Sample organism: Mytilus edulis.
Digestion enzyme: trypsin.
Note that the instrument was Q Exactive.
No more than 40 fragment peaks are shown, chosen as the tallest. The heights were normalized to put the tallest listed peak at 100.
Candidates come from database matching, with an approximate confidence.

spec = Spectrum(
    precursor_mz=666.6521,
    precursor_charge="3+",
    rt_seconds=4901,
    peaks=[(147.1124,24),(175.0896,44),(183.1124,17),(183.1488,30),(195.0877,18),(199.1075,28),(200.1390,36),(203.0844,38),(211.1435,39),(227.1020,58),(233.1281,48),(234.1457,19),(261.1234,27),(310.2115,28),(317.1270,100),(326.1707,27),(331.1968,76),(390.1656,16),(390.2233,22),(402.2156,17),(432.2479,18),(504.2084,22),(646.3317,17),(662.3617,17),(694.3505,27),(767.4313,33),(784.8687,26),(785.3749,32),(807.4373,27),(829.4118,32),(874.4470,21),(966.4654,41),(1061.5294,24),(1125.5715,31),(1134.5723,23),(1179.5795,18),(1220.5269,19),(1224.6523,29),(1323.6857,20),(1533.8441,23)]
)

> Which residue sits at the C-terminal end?
Lysine (K)

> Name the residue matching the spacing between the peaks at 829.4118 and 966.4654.
Observed 137.0536, residue mass 137.0589, matched to histidine (H).

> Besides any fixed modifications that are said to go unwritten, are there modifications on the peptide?
No modification to report.

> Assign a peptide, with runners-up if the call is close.
MANIPYENVHSFYTPSK (confidence 99%)

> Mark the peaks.
147.1124 y1 | 234.1457 y2 | 331.1968 y3 | 432.2479 y4 | 829.4118 y7 | 966.4654 y8 | 1179.5795 y10 | 784.8687 y13++ | 203.0844 b2 | 317.1270 b3 | 175.0896 a2 | 390.1656 int. PYE | 504.2084 int. PYEN | 785.3749 y13++ isotope

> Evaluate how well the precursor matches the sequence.
Since the calculated m/z is 666.6524, the error works out to -0.4 ppm.

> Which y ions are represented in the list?
y1, y2, y3, y4, y7, y8, y10 and y13.